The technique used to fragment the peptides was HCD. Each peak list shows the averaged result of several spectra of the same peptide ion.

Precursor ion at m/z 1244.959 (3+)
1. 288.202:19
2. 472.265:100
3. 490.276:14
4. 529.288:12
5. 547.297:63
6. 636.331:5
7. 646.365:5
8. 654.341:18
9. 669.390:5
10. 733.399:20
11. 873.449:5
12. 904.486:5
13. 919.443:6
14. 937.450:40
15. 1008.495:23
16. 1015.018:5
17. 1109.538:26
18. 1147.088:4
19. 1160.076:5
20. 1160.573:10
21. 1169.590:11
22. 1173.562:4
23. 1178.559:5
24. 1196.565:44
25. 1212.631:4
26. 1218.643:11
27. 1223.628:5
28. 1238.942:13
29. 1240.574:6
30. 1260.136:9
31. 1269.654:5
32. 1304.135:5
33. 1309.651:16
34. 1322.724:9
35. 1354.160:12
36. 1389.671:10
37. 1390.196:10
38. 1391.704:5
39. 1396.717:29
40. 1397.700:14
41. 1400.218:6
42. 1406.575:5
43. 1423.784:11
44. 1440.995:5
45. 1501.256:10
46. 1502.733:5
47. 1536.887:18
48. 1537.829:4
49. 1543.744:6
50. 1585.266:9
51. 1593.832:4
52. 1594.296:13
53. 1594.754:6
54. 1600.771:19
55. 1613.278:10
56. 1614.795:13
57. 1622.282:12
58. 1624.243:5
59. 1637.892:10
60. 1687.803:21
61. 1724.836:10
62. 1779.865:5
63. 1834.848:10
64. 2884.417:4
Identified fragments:
y2 288.202
y3-18 472.265
y3 490.276
y4-18 529.288
y4 547.297
b7-18 636.331
y5 646.365
b7 654.341
y6 733.399
y8-64 873.449
y8-18 919.443
y8 937.450
y9 1008.495
b19-17^2+ 1015.018
y10 1109.538
b22-18^2+ 1160.076
b22-17^2+ 1160.573
y11-18 1178.559
y11 1196.565
b23^2+ 1212.631
precursor-64^3+ 1223.628
precursor-18^3+ 1238.942
b24-18^2+ 1260.136
b25-17^2+ 1304.135
y12 1309.651
b13 1322.724
b26-18^2+ 1354.160
b27-18^2+ 1389.671
b27-17^2+ 1390.196
b14 1423.784
b15 1536.887
y14 1543.744
b31-17^2+ 1585.266
y15 1600.771
b32-18^2+ 1613.278
b32^2+ 1622.282
b16 1637.892
y16 1687.803
b34^2+ 1779.865
y17 1834.848
What it could be:
  ESGPALVKPTQTLTLTC(cam)TFSGFSLSTAGM(ox)SVGW(ox)IR (confident)
Chemical formula: C164H262N42O53S2 | Explained intensity: 78% | Bonds covered: 20 of 34 | Stretches of unproven order: E1-V7, K8-L13, C17-T18, F22-S23, G28-M29